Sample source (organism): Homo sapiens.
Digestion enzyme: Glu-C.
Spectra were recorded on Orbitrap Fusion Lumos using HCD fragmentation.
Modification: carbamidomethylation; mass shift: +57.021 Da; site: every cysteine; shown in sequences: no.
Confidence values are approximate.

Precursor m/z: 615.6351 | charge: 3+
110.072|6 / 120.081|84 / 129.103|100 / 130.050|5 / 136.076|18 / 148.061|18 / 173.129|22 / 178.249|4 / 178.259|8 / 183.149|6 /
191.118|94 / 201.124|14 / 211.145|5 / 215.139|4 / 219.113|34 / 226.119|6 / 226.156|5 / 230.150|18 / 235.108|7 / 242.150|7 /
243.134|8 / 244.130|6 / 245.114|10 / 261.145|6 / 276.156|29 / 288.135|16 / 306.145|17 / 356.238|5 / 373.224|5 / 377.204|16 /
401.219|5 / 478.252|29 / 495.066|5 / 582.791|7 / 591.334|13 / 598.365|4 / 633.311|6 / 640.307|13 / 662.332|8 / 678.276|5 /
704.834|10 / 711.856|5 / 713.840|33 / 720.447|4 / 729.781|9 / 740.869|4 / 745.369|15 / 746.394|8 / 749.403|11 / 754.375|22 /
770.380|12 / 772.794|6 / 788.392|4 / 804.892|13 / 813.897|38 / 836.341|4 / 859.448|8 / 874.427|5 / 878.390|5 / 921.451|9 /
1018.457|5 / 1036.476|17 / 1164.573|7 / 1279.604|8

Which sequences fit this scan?
AFSLFDKDGDGTITTKE [99%]

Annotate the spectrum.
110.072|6 unknown / 120.081|84 imm F / 129.103|100 unknown / 130.050|5 y1-H2O / 136.076|18 unknown / 148.061|18 y1 / 173.129|22 int SL-CO / 178.249|4 unknown / 178.259|8 unknown / 183.149|6 unknown /
191.118|94 a2 / 201.124|14 int SL / 211.145|5 unknown / 215.139|4 int TI / 219.113|34 b2 / 226.119|6 unknown / 226.156|5 unknown / 230.150|18 int TK / 235.108|7 int FS / 242.150|7 unknown /
243.134|8 unknown / 244.130|6 int DK / 245.114|10 unknown / 261.145|6 unknown / 276.156|29 y2 / 288.135|16 b3-H2O / 306.145|17 b3 / 356.238|5 unknown / 373.224|5 unknown / 377.204|16 y3 /
401.219|5 b4-H2O / 478.252|29 y4 / 495.066|5 unknown / 582.791|7 y11^2+ / 591.334|13 y5 / 598.365|4 unknown / 633.311|6 unknown / 640.307|13 y12^2+ / 662.332|8 unknown / 678.276|5 unknown /
704.834|10 y13-H2O^2+ / 711.856|5 unknown / 713.840|33 y13^2+ / 720.447|4 unknown / 729.781|9 unknown / 740.869|4 unknown / 745.369|15 unknown / 746.394|8 unknown / 749.403|11 y7 / 754.375|22 unknown /
770.380|12 y14^2+ / 772.794|6 unknown / 788.392|4 unknown / 804.892|13 y15-H2O^2+ / 813.897|38 y15^2+ / 836.341|4 unknown / 859.448|8 unknown / 874.427|5 unknown / 878.390|5 unknown / 921.451|9 y9 /
1018.457|5 unknown / 1036.476|17 y10 / 1164.573|7 y11 / 1279.604|8 y12